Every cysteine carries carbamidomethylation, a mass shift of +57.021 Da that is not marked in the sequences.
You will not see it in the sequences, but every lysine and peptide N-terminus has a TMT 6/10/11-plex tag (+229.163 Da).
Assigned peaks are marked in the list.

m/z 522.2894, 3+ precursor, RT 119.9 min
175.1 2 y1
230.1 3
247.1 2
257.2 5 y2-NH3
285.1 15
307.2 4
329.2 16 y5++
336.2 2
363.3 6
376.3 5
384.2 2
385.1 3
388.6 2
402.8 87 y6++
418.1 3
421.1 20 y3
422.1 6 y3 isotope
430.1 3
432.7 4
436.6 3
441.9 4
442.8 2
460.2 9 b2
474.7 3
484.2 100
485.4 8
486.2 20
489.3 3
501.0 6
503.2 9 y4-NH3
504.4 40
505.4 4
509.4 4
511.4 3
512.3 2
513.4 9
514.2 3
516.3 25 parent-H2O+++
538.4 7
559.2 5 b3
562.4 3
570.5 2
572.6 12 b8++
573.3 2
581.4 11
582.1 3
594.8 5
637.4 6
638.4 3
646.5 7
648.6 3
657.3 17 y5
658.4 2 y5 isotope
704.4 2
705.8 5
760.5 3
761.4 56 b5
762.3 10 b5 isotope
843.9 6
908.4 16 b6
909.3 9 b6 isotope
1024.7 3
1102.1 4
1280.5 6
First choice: MVVSDFHVFVR (98%)
Molecular formula: C70[13C]4H114N17[15N]O17S
Calculated monoisotopic mass: 1563.8435 Da
Precursor mass error: +1.9 ppm
Matched intensity: 46%
Protein match: Monoglyceride lipase (MGLL, Q99685)
Protein positions: 88-98
Taxon: Homo sapiens
Precursor neutral mass: 1563.846 Da
Stretches of unproven order: M1-V2, S4-D5, H7-V8, F9-V10

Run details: Biological source: Homo sapiens. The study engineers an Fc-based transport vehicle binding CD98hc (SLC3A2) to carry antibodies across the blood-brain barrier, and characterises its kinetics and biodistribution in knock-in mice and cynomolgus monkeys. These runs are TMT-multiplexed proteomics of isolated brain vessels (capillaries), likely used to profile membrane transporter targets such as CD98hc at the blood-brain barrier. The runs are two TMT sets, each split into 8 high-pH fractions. The protease used was trypsin. The peptide ions were fragmented by CID; the mass spectrometer was Orbitrap Fusion. Low-resolution MS/MS; allow 0.5 m/z on fragment masses.